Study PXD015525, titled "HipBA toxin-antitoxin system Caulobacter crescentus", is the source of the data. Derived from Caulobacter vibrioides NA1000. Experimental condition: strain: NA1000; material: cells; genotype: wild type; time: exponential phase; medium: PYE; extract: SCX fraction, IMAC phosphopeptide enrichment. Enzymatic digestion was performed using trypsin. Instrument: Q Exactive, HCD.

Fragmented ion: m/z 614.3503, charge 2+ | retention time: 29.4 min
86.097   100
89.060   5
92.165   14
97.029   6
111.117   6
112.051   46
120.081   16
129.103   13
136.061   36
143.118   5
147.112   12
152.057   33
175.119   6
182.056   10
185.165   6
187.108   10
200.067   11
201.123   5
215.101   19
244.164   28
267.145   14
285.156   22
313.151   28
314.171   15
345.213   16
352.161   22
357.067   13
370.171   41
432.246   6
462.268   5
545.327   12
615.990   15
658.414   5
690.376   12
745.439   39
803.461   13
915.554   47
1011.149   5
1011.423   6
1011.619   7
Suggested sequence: [Formyl]-NGLGISILSTPK
Assignment confidence: 85%
Competing matches: none found
Modifications: formylation on the N-terminus; Elemental formula: C54H94N14O18; Calculated monoisotopic mass: 1226.6871 Da; Bonds covered: 10 of 11; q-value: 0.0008; Protein: Small ribosomal subunit protein uS8 (rpsH, B8H4E8); Species: Caulobacter vibrioides; Precursor neutral mass: 1226.686 Da
Fragment ions: immonium L/I = 86.097; y9 = 915.554; b4 = 370.171; y7 = 745.439; y2 = 244.164; b3 = 313.151; b4-H2O = 352.161; a3 = 285.156; y3 = 345.213; y1-H2O = 129.103; y5 = 545.327; y1 = 147.112; b2 = 200.067; b2-H2O = 182.056; y10-NH3 = 1011.619; y4 = 432.246; int. IS = 201.123; y6 = 658.414